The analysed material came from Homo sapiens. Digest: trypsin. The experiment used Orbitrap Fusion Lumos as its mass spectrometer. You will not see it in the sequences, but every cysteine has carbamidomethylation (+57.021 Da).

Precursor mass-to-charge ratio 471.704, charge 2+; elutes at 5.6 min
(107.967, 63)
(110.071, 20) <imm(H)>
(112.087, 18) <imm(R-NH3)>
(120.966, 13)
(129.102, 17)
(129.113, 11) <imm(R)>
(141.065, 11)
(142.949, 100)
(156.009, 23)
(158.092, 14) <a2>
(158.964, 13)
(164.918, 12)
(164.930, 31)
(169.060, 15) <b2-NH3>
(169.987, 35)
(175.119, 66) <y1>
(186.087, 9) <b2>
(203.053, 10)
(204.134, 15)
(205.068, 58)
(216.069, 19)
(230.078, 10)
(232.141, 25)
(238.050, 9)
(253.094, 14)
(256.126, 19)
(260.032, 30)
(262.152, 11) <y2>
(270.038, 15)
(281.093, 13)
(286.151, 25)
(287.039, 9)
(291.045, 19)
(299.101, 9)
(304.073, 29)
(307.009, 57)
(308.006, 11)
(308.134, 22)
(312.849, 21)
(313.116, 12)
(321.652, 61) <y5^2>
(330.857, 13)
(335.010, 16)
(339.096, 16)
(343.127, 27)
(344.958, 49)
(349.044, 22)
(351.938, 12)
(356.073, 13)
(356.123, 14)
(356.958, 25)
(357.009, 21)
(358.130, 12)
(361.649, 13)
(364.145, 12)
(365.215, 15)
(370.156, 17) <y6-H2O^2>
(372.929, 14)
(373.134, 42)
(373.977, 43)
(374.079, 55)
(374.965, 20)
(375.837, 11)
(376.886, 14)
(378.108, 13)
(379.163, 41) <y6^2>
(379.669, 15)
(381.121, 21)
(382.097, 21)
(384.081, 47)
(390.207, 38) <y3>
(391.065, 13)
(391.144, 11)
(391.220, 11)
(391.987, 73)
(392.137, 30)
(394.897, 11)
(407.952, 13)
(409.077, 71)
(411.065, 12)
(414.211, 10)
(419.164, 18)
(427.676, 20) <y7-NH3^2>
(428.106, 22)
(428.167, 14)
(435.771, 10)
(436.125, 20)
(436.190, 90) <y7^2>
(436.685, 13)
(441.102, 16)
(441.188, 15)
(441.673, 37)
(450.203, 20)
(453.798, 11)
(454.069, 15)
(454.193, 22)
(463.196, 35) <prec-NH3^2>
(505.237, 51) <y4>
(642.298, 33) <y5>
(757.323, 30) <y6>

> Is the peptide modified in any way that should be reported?
Modifications to report: none.

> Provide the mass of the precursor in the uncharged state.
941.393 Da; that is (m/z − 1.00728) times 2.

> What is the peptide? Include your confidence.
ANDHDQSR, confident, 99%

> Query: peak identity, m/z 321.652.
Peak at m/z 321.652, assigned y5^2: the last 5 residues (HDQSR), charge 2+.

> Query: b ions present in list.
b2.

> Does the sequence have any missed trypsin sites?
Missed sites: 0.

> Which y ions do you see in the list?
y1, y2, y3, y4, y5, y6 and y7.